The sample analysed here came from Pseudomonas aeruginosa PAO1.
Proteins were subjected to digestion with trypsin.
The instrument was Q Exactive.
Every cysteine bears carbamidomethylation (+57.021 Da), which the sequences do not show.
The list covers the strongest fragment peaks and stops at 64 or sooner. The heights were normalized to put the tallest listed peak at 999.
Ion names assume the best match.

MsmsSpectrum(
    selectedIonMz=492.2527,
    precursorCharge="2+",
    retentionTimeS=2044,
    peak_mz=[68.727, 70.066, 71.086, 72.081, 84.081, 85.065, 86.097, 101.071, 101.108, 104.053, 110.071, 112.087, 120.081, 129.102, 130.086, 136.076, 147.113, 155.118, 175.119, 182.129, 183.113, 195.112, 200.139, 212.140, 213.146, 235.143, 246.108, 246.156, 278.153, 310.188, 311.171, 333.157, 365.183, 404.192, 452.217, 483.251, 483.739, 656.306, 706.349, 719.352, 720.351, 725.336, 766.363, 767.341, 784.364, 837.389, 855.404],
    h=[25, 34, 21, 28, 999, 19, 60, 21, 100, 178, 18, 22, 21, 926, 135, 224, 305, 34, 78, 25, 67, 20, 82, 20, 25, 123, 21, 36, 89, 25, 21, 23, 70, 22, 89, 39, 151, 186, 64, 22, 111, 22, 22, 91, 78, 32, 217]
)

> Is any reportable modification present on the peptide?
No, there is none to report.

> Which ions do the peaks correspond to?
| m/z | ion |
|---|---|
| 84.081 | Imm-K-NH3 |
| 101.071 | Imm-Q |
| 101.108 | a1 |
| 104.053 | Imm-M |
| 120.081 | Imm-F |
| 129.102 | y1-H2O |
| 130.086 | y1-NH3 |
| 147.113 | y1 |
| 182.129 | b2-H2O |
| 183.113 | b2-NH3 |
| 200.139 | b2 |
| 278.153 | y2 |
| 310.188 | b3-H2O |
| 311.171 | b3-NH3 |
| 333.157 | int. QGF |
| 365.183 | y3 |
| 404.192 | int. AQGF |
| 452.217 | y4 |
| 483.251 | precursor-H2O^2 |
| 483.739 | precursor-NH3^2 |
| 656.306 | y6 |
| 706.349 | b7 |
| 767.341 | y7-NH3 |
| 784.364 | y7 |
| 837.389 | b8 |
| 855.404 | y8 |

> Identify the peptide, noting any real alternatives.
KAQGFSSMK
ID confidence: very high
Also possible: none in contention

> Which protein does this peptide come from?
Outer membrane protein OprG (oprG, Q9HWW1), residues 156 to 164.

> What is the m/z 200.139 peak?
At m/z 200.139 the ion is b2, which denotes the first 2 residues (KA), charge 1+.

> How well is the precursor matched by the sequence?
That is an error of +0.2 ppm, since the calculated m/z is 492.2526.

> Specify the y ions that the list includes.
y1, y2, y3, y4, y6, y7 and y8.